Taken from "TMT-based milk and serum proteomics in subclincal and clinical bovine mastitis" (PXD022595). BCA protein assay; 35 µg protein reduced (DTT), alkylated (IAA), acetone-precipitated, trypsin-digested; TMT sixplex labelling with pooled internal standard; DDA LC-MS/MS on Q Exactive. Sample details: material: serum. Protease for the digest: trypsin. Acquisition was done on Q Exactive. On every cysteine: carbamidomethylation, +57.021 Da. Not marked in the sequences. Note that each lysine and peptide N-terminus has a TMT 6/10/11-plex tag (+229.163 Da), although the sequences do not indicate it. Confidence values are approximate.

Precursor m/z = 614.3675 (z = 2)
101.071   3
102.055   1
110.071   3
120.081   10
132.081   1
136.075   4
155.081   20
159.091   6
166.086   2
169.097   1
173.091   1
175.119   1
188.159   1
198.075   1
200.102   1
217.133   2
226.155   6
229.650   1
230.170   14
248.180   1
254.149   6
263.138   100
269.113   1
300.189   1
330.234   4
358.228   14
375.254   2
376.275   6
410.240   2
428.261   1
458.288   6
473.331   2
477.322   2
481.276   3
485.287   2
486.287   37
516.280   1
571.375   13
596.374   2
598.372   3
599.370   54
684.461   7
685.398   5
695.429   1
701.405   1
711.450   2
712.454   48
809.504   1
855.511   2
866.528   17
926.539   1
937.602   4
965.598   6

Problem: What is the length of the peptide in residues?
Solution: It has 9 residues.

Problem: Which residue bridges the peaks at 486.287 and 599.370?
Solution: The separation is 113.083, consistent with leucine or isoleucine (L/I) at residue mass 113.084.

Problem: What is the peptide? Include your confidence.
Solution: QQLIPGVPF - secure, 99%

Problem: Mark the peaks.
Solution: 263.14 y2 | 599.37 b3 | 712.45 b4 | 486.29 b2 | 155.08 int PG | 866.53 b6 | 358.23 b1 | 230.17 intact tag | 571.38 a3 | 120.08 imm. F | 684.46 a4 | 965.60 b7 | 458.29 a2 | 254.15 int PGV | 937.60 a7 | 330.23 a1 | 101.07 imm. Q | 166.09 y1 | 516.28 y5 | 809.50 b5 | 695.43 b4-NH3